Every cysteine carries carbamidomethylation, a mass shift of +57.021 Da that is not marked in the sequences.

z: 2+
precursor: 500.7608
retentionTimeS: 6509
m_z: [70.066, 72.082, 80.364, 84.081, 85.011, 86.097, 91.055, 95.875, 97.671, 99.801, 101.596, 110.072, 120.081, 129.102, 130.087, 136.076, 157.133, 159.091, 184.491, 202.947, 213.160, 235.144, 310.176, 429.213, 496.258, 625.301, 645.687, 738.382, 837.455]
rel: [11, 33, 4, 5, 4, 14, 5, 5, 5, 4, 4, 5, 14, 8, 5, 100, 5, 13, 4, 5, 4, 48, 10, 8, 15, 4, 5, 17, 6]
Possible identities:
1. YVLEWYK, probability 99%
Molecular formula: C51H69N9O12 | Calculated monoisotopic mass: 999.5066 Da | Intensity explained: 78% | Bonds covered: 5 of 6 | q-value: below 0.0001 | Species: Leishmania tarentolae | Precursor neutral mass: 999.507 Da | Stretches of unproven order: Y6-K7
Assigned peaks: 72.082 V immonium, 84.081 K-NH3 immonium, 86.097 L/I immonium, 129.102 y1-H2O, 130.087 y1-NH3, 136.076 Y immonium, 159.091 W immonium, 213.160 internal-VL, 235.144 a2, 310.176 y2, 429.213 internal-LEW, 496.258 y3, 625.301 y4, 738.382 y5, 837.455 y6

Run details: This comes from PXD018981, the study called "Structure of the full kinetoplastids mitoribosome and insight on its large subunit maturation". Organisms in this study: Leishmania tarentolae and Trypanosoma cruzi cruzi. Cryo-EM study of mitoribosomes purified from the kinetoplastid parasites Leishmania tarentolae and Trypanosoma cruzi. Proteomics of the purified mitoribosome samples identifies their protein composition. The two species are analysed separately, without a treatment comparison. The enzyme used for digestion was trypsin. The instrument was Q Exactive.